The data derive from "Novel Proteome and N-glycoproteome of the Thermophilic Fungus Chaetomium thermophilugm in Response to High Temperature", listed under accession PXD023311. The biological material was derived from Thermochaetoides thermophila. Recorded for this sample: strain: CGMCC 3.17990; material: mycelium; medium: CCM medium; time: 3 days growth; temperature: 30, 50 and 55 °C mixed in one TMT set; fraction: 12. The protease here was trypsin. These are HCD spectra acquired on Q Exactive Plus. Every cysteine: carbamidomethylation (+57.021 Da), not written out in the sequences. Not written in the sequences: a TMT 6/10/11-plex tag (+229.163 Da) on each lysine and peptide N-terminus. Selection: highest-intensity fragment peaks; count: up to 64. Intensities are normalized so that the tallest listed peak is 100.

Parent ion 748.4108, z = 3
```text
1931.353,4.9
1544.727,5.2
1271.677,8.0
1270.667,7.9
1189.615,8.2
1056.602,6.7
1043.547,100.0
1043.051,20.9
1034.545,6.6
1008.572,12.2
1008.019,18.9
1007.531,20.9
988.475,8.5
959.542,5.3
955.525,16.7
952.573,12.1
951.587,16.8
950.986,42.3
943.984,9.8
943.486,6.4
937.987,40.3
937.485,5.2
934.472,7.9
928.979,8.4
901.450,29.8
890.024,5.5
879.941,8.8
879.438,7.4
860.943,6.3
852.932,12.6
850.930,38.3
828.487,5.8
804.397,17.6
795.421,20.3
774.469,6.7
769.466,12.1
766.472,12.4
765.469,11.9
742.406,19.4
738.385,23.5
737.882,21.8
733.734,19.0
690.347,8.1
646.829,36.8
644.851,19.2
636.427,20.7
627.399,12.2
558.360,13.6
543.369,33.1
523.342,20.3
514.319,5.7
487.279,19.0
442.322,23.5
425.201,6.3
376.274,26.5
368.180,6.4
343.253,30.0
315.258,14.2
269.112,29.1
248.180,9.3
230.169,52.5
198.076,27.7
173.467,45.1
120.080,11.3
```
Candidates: unassigned